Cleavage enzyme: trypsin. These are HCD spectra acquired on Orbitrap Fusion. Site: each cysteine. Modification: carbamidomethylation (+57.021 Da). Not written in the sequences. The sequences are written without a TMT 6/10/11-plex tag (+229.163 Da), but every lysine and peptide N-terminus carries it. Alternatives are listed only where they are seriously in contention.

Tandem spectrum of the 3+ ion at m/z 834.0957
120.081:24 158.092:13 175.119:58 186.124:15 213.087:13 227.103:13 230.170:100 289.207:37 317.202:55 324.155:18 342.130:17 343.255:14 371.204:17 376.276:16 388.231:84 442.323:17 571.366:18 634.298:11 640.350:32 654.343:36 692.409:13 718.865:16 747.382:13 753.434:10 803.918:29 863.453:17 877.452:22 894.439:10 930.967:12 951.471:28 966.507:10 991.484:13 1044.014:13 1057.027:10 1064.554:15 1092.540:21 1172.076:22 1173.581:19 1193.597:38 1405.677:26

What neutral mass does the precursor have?
2499.265 Da; that is (m/z − 1.00728) times 3.

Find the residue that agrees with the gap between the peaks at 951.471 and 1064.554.
Spacing 113.083 -> leucine or isoleucine (L/I), residue mass 113.084.

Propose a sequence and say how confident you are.
SPPELGERPDEIGFIMDNVR, probability 99%

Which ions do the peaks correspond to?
{"230.17": "cleaved tag", "388.23": "y3", "175.12": "y1", "317.20": "b1", "1193.60": "y10", "289.21": "a1", "654.34": "b10²⁺", "640.35": "b4", "803.92": "b13²⁺", "951.47": "y8", "1405.68": "y12", "120.08": "F immonium", "877.45": "b14²⁺", "1092.54": "y19²⁺", "324.16": "internal-PPE", "371.20": "y3-NH3", "342.13": "internal-PDE", "718.87": "b11²⁺", "1064.55": "y9", "1044.01": "y18²⁺", "213.09": "internal-PD", "227.10": "internal-PE", "158.09": "y1-NH3", "747.38": "y6", "930.97": "y16²⁺", "634.30": "y5", "753.43": "b5", "1057.03": "b17²⁺"}

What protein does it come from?
Plexin-A1 (Plxna1, A0A8I6AGW9), residues 1214 to 1233.

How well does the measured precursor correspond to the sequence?
The calculated m/z comes out at 834.0950, for an error of +0.9 ppm.

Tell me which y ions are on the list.
y1, y3, y5, y6, y8, y9, y10, y12, y16, y18 and y19.